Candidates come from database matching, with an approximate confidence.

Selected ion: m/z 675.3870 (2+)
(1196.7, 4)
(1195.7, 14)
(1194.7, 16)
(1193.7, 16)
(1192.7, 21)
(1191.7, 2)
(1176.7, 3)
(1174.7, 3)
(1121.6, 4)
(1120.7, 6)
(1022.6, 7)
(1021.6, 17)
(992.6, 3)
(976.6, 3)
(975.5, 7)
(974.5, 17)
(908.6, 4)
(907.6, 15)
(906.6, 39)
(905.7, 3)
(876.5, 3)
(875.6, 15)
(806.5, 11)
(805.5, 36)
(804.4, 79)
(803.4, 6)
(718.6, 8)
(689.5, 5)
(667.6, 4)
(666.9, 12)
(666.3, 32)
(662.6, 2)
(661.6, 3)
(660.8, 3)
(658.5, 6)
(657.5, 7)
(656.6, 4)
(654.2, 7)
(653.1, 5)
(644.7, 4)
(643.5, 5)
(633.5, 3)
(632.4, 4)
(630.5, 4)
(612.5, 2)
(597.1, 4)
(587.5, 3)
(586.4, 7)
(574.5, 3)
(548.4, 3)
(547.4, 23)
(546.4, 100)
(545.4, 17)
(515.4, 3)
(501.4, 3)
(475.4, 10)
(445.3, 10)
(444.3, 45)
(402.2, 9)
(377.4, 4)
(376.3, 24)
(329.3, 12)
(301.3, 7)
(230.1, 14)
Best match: (+229.16)-VDTSGN(+0.98)AVK(+229.16) (very high, 98%)
Modifications: a TMT 6/10/11-plex tag on the N-terminus, deamidation on N6 and a TMT 6/10/11-plex tag on K9; Calculated monoisotopic mass: 1348.7604 Da; Error: -0.7 ppm; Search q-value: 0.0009
Fragment assignments:
(1196.7, 4) (?)
(1195.7, 14) (?)
(1194.7, 16) (?)
(1193.7, 16) (?)
(1192.7, 21) (?)
(1191.7, 2) (?)
(1176.7, 3) (?)
(1174.7, 3) (?)
(1121.6, 4) (?)
(1120.7, 6) (?)
(1022.6, 7) (y8 13C)
(1021.6, 17) (y8)
(992.6, 3) (?)
(976.6, 3) (?)
(975.5, 7) (b8 13C)
(974.5, 17) (b8)
(908.6, 4) (?)
(907.6, 15) (y7 13C)
(906.6, 39) (y7)
(905.7, 3) (?)
(876.5, 3) (b7 13C)
(875.6, 15) (b7)
(806.5, 11) (y6 13C)
(805.5, 36) (y6)
(804.4, 79) (b6)
(803.4, 6) (?)
(718.6, 8) (y5)
(689.5, 5) (b5)
(667.6, 4) (?)
(666.9, 12) (?)
(666.3, 32) (prec-18^2+)
(662.6, 2) (?)
(661.6, 3) (?)
(660.8, 3) (?)
(658.5, 6) (?)
(657.5, 7) (?)
(656.6, 4) (?)
(654.2, 7) (?)
(653.1, 5) (?)
(644.7, 4) (?)
(643.5, 5) (y4-18)
(633.5, 3) (?)
(632.4, 4) (b4)
(630.5, 4) (?)
(612.5, 2) (?)
(597.1, 4) (?)
(587.5, 3) (?)
(586.4, 7) (?)
(574.5, 3) (?)
(548.4, 3) (?)
(547.4, 23) (y3 13C)
(546.4, 100) (y3)
(545.4, 17) (b3)
(515.4, 3) (?)
(501.4, 3) (?)
(475.4, 10) (y2)
(445.3, 10) (b2 13C)
(444.3, 45) (b2)
(402.2, 9) (?)
(377.4, 4) (y1 13C)
(376.3, 24) (y1)
(329.3, 12) (b1)
(301.3, 7) (a1)
(230.1, 14) (?)

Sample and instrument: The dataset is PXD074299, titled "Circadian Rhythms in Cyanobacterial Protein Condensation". Sample origin: Synechococcus elongatus PCC 7942 = FACHB-805. Recorded for this sample: strain: PCC 7942; time: dawn; extract: insoluble pellet fraction. The peptides come from proteins digested with trypsin. Data were collected with CID fragmentation on Orbitrap Fusion Lumos. Low-resolution MS/MS; allow 0.5 m/z on fragment masses.